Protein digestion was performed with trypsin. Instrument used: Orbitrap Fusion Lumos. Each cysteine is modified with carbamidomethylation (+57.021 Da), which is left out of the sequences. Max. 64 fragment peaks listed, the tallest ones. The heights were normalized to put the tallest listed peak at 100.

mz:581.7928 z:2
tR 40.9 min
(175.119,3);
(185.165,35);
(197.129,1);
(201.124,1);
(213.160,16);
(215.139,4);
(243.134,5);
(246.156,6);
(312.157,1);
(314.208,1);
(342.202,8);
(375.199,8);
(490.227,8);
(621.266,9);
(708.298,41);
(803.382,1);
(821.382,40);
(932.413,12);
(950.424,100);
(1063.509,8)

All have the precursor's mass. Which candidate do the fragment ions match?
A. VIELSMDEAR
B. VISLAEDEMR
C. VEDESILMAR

A.

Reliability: 99%
Fragment annotation:
175.119,y1
246.156,y2
375.199,y3
490.227,y4
621.266,y5
708.298,y6
821.382,y7
950.424,y8
1063.509,y9
213.160,b2
342.202,b3
932.413,y8-18
185.165,a2
314.208,a3
201.124,LS internal
215.139,IE-28 internal
243.134,IE internal